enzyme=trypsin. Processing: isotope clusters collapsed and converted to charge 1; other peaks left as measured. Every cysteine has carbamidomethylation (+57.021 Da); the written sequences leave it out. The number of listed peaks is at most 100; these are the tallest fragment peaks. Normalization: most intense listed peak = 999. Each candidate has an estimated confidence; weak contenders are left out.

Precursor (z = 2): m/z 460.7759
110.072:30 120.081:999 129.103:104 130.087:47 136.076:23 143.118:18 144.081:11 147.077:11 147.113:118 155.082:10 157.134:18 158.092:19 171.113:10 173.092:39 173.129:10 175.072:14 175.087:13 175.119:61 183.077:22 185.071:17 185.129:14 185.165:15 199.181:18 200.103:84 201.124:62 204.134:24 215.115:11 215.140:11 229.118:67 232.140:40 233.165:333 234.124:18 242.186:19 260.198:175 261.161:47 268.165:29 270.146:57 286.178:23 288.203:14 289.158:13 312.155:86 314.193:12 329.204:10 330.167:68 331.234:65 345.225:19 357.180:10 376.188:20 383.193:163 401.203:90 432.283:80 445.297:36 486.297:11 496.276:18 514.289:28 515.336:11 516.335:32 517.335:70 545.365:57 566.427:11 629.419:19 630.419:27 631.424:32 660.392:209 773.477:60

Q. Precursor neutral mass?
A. 919.537 Da, from (m/z − 1.00728) × 2.

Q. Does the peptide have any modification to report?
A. No, none.

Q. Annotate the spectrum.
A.
147.113 → y1+ +K
260.198 → y2+ +L
331.234 → y3+ +A
432.283 → y4+ +T
545.365 → y5+ +I
660.392 → y6+ +D
773.477 → y7+ +L
261.161 → b2+ +FL
376.188 → b3+ +D
129.103 → y1-H2O+
130.087 → y1-NH3+
242.186 → y2-H2O+
233.165 → a2+
155.082 → TA-H2O internal
157.134 → AL-CO internal
173.092 → TA internal
185.129 → AL internal
201.124 → LD-CO internal
215.140 → IT internal
229.118 → LD internal
268.165 → ITA-H2O internal
286.178 → ITA internal
312.155 → DIT-H2O internal
330.167 → DIT internal
401.203 → DITA internal
120.081 → Imm-F

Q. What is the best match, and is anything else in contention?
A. FLDITALK (0.99)

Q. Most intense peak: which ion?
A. The signal at m/z 120.081 corresponds to Imm-F, namely the immonium ion of phenylalanine.

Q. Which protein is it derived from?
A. SFRICE_012637 (SFRICE_012637, A0A2H1WSD7, Spodoptera frugiperda), residues 678 to 685 (not unique: other genes encoding it, 2).